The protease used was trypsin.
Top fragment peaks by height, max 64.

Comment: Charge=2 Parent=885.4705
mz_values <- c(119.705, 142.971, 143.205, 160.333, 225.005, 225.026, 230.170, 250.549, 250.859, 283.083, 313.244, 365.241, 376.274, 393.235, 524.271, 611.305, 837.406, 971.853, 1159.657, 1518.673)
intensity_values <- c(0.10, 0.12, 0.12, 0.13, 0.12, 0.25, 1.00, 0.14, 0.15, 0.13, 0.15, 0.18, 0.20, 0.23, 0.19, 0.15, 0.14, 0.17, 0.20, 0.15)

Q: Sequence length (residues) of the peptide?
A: The peptide is 11 residues long.

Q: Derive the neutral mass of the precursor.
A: Neutral mass: 1768.926 Da; formula: (m/z − 1.00728) × 2.

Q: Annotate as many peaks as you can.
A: 376.27 = y(1) +K[TMT6plex] | 1159.66 = y(8) | 393.24 = b(1) +[TMT6plex]-Y | 524.27 = b(2) +M | 611.31 = b(3) +S | 837.41 = b(5) +PE | 365.24 = a(1) | 230.17 = whole tag

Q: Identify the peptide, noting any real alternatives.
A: [TMT6plex]-YMSPELC[Carbamidomethyl]QGVK[TMT6plex]
Probability: 0.99

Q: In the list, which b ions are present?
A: b1, b2, b3 and b5.

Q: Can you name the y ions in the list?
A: y1 and y8.

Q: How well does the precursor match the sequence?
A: Theory gives m/z 885.4702; the error is then +0.4 ppm.

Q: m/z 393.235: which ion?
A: m/z 393.235 is assigned as b(1), that is, the first residue (Y), charge 1+.